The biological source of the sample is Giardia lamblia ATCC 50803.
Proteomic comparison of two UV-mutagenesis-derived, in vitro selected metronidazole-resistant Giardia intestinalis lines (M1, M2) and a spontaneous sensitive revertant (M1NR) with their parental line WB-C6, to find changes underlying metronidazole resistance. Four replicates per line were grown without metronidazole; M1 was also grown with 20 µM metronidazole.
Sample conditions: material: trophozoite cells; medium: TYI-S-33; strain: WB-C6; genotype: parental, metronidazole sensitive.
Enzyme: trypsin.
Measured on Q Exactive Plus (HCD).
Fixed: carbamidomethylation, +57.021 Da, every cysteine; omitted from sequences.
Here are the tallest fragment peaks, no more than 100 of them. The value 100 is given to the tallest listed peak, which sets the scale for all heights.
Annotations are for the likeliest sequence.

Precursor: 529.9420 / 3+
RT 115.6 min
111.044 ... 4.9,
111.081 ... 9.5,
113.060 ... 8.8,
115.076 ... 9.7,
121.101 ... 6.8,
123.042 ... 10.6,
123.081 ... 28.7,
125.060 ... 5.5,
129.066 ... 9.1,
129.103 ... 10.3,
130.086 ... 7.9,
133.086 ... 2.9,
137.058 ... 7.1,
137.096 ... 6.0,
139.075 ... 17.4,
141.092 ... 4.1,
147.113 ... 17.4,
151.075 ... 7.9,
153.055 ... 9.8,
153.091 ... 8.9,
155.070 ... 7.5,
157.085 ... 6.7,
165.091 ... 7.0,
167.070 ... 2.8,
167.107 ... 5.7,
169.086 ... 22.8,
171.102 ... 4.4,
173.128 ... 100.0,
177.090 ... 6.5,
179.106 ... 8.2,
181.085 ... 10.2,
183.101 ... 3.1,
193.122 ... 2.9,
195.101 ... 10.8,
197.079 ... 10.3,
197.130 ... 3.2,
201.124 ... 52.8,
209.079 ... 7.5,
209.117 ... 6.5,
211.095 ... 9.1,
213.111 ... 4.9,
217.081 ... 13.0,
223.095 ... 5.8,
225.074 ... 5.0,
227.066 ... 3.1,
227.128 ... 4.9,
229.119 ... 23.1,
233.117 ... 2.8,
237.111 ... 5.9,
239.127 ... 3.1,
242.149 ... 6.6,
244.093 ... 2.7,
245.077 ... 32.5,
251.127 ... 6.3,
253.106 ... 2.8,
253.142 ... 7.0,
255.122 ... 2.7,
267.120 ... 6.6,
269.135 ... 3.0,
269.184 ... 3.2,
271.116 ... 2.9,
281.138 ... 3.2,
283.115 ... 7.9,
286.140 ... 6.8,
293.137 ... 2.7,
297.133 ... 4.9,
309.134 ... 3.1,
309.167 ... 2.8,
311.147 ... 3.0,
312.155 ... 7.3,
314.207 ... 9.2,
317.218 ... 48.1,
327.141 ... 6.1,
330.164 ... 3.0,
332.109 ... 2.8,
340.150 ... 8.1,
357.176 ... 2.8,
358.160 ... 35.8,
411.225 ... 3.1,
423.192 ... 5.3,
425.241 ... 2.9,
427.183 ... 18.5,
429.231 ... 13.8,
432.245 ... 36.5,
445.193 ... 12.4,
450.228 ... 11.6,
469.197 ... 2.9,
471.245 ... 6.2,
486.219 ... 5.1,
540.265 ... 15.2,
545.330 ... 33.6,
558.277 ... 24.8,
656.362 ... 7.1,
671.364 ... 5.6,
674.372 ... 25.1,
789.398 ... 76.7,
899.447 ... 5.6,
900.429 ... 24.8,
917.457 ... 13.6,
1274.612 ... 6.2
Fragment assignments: y1 at 147.113; y3 at 317.218; y4 at 432.245; y5 at 545.330; y6 at 674.372; y7 at 789.398; y8 at 917.457; y11 at 1274.612; b2 at 201.124; b3 at 314.207; b4 at 429.231; b5 at 558.277; b6 at 671.364; y1-H2O at 129.103; y1-NH3 at 130.086; y6-H2O at 656.362; y8-H2O at 899.447; y8-NH3 at 900.429; y8-H2O++ at 450.228; b4-H2O at 411.225; b5-H2O at 540.265; a2 at 173.128; int(DE-CO) at 217.081; int(DE-H2O) at 227.066; int(ID) at 229.119; int(LQ) at 242.149; int(QD) at 244.093; int(DE) at 245.077; int(IDG) at 286.140; int(IDE-H2O) at 340.150; int(LQD) at 357.176; int(IDE) at 358.160; int(LIDE) at 471.245; int(DELQ) at 486.219
Candidate sequences: {"SLIDELQDEIDGLK": 0.99}
Modifications: none
Chemical formula: C68H114N16O27
Bond coverage: 11 of 13
Order not fixed by the main ion series: S1-L2, G12-L13